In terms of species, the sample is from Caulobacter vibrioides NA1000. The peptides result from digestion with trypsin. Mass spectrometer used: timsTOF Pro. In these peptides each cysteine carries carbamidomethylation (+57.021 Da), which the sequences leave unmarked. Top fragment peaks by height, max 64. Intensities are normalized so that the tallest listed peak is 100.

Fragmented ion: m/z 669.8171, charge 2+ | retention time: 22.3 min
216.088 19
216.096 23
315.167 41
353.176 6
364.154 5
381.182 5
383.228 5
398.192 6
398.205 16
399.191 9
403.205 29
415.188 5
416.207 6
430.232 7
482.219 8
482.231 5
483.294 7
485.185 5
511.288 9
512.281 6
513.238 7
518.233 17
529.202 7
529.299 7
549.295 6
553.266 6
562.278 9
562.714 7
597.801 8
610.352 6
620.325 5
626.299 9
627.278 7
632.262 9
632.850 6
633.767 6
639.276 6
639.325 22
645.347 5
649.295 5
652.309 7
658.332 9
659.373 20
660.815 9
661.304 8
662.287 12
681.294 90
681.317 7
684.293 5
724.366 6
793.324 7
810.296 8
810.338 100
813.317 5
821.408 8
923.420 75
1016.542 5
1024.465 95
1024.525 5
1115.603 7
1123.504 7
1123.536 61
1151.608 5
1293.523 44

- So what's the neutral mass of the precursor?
  The m/z less the proton mass (1.00728), all multiplied by 2, is 1337.620 Da.

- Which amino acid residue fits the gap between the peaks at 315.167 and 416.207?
  The step is 101.040; threonine (T) has residue mass 101.048 and matches it.

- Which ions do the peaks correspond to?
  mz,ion
216.096,b2
315.167,b3
398.205,b4-H2O
399.191,b4-NH3
403.205,y4
416.207,b4
511.288,b5-H2O
512.281,b5-NH3
518.233,y5
529.299,b5
553.266,y10-H2O++
562.278,y10++
626.299,y11++
658.332,b6
660.815,p-H2O++
661.304,p-NH3++
681.294,y6
793.324,y7-NH3
810.338,y7
821.408,b7
923.420,y8
1024.465,y9
1123.536,y10

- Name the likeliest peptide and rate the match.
  SQVTLEYDGNGR
Posterior probability: 99%

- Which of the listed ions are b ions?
  b2, b3, b4, b5, b6 and b7.

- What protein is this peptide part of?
  Methionine adenosyltransferase (metK, A0A0H3C5U2), residues 182 to 193.

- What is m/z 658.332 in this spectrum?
  The peak at m/z 658.332 is b6: the first 6 residues (SQVTLE), charge 1+.